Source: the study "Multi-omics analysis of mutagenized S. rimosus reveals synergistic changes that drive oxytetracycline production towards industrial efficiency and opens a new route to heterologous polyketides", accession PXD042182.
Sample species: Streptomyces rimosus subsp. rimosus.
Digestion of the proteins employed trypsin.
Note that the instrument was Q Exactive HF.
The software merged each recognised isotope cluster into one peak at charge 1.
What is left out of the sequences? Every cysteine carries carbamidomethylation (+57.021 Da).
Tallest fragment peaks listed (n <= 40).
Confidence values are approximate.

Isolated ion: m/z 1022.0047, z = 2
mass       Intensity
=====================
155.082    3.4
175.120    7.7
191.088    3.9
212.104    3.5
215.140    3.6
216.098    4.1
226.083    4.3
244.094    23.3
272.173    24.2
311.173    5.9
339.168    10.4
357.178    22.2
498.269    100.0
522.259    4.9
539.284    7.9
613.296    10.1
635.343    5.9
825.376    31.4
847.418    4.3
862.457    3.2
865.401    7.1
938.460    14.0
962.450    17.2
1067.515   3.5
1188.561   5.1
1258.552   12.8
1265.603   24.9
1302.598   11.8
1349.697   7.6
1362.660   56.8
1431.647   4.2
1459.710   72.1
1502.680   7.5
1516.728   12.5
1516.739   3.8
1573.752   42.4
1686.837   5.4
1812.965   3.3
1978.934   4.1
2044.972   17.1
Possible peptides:
#1 ENLLGGPPPTELPDDPEPR	0.99
Modifications: none | Chemical formula: C89H139N23O32 | Monoisotopic mass: 2041.9956 Da | Matched intensity: 78% | Cleavages seen: 13 of 18 | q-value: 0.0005 | Source protein: DUF3151 domain-containing protein (SRIMR7_20800, A0ABY3Z392) | Location: 5-23 | Neutral mass: 2041.995 Da | Specificity: one end was not made by the enzyme
Peak assignments: 498.269 = y_4, 1459.710 = y_13, 1362.660 = y_12, 1573.752 = y_15, 825.376 = y_7, 1265.603 = y_11, 272.173 = y_2, 244.094 = b_2, 357.178 = b_3, 938.460 = y_8, 1516.728 = y_14, 339.168 = b_3-H2O, 613.296 = y_5, 175.120 = y_1, 635.343 = int. PPPTEL, 1686.837 = y_16, 522.259 = int. PPPTE, 226.083 = b_2-H2O, 216.098 = a_2, 212.104 = int. GGP, 155.082 = int. GP